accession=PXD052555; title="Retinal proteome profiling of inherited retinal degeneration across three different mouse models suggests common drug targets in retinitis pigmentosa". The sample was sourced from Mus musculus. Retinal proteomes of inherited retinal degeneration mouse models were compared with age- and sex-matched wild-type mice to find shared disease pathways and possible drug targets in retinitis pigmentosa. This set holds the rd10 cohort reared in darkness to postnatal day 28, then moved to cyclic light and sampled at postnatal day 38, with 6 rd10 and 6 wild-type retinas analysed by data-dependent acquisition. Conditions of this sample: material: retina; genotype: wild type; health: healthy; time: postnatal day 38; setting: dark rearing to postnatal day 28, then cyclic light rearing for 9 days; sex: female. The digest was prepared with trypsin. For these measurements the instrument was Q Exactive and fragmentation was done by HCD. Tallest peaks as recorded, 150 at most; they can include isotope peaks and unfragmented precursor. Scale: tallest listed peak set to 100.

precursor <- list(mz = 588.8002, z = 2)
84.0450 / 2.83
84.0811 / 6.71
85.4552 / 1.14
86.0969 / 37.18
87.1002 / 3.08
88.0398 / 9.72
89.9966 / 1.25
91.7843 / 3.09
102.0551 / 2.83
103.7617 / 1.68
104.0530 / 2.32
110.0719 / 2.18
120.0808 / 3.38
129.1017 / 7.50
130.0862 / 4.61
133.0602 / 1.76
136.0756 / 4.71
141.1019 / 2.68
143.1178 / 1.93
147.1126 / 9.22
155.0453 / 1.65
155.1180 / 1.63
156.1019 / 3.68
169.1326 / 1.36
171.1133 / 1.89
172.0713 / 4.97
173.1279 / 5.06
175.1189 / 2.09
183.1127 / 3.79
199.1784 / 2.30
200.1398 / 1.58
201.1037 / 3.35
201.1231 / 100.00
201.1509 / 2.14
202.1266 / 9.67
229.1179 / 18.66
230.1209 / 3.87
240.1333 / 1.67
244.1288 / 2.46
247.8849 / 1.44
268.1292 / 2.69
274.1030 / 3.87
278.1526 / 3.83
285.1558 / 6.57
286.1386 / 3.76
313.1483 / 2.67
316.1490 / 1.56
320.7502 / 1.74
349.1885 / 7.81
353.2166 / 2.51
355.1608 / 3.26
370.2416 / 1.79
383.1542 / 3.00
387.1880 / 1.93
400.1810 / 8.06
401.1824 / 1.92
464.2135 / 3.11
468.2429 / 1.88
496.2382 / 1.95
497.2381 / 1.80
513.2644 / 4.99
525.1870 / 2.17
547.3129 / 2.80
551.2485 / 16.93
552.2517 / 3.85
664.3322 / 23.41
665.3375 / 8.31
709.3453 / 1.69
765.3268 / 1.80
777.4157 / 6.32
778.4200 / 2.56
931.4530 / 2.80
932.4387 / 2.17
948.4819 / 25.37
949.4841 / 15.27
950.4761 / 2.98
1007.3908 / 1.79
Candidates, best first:
- DIGNIISDAMK [confident, 99%]
PTMs: none; Bonds covered: 9 of 10; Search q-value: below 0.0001; Source protein: 60 kDa heat shock protein, mitochondrial (Hspd1, P63038); Species: Mus musculus
Assigned peaks:
y1 +K	147.1126
y2 +M	278.1526
y3 +A	349.1885
y4 +D	464.2135
y5 +S	551.2485
y6 +I	664.3322
y7 +I	777.4157
y9 +GN	948.4819
b2 +DI	229.1179
b3 +G	286.1386
b4 +N	400.1810
b5 +I	513.2644
y1-H2O	129.1017
y1-NH3	130.0862
y9-NH3	931.4530
b3-H2O	268.1292
b4-NH3	383.1542
b5-NH3	496.2382
a1	88.0398
a2	201.1231
internal-IG-CO	143.1178
internal-IG	171.1133
internal-GN	172.0713
internal-SDA	274.1030
internal-IGN	285.1558
internal-ISD	316.1490
internal-ISDA	387.1880
immonium K-NH3	84.0811
immonium L/I	86.0969
immonium M	104.0530
immonium L/I isotope	87.1002
a2 isotope	202.1266
b2 isotope	230.1209
b4 isotope	401.1824
y5 isotope	552.2517
y6 isotope	665.3375
y7 isotope	778.4200
y9 isotope	949.4841